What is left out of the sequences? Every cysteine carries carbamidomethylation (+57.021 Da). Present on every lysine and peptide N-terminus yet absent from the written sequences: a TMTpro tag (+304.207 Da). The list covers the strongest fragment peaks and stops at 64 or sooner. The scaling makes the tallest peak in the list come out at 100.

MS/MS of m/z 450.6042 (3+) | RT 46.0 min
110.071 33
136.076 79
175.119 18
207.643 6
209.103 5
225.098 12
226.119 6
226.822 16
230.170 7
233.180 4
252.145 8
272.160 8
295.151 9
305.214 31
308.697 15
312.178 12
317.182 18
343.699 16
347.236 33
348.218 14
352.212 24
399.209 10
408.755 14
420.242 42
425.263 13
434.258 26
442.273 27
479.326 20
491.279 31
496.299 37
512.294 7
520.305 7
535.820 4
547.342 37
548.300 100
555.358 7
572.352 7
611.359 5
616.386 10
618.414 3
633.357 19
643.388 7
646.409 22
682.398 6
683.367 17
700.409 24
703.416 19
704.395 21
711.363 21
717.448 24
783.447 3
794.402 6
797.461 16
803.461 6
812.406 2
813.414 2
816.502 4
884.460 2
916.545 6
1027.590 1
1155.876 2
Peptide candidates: {"ELVAHALHR": "99%"}
Modified residues: only the fixed ones | Formula: C54[13C]7H101N17[15N]2O15 | Calculated monoisotopic mass: 1348.7900 Da | Explained intensity: 33% | Backbone bonds with an ion: 8 of 8 | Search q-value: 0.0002 | Order taken from the database: none
Explained peaks: 110.071 -> imm H | 175.119 -> y1+ | 295.151 -> y2-NH3+ | 305.214 -> whole tag | 312.178 -> y2+ | 317.182 -> y5++ | 425.263 -> y3+ | 434.258 -> b1+ | 496.299 -> y4+ | 547.342 -> b2+ | 618.414 -> a3+ | 633.357 -> y5+ | 646.409 -> b3+ | 704.395 -> y6+ | 717.448 -> b4+ | 803.461 -> y7+ | 916.545 -> y8+
Looks chimeric with: HIPGAIVQGR (3+, m/z 451.28): 555.358 -> b2+ | 572.352 -> y5+ | 643.388 -> y6+ | 700.409 -> y7+ | 797.461 -> y8+

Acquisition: Digestion of the proteins employed trypsin. The mass spectrometer used for acquisition was Orbitrap Fusion Lumos.